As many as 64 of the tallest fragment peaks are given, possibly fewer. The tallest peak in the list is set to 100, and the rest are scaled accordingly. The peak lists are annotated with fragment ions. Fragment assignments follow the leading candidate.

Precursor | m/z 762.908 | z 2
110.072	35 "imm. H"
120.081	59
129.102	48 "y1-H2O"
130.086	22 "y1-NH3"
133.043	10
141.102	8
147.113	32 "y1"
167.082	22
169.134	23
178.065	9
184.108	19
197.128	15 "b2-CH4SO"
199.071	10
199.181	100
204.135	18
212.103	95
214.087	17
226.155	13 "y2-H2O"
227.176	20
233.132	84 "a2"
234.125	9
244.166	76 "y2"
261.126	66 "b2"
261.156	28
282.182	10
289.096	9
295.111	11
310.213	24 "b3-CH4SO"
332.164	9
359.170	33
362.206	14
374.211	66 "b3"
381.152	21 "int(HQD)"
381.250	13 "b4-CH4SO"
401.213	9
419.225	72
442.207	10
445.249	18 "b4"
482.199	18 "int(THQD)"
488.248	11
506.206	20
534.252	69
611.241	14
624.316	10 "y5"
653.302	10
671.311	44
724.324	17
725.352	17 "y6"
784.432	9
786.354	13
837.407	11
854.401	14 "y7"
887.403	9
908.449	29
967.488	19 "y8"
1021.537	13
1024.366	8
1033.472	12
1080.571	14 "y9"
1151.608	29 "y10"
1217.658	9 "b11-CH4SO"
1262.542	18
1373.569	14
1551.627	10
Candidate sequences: {"M[Oxidation]LIALLETHQDPK": "high"}
Calculated mass: 1523.8018 Da | Matched intensity: 41% | Cleavages seen: 9 of 12 | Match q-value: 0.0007 | Precursor neutral mass: 1523.801 Da | Stretches of unproven order: M1-L2, H9-D11

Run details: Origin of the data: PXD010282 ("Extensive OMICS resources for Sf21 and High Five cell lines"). Species in the dataset: Spodoptera frugiperda and Trichoplusia ni. Sample conditions: strain: Sf21; material: cells; extract: tryptic peptides, high pH reversed-phase prefractionated; method: MaxQuant Andromeda peak list, HCD FTMS. Enzyme used for proteolysis: trypsin. Multiply charged fragments may be listed at their singly charged m/z, since the data were charge-deconvoluted.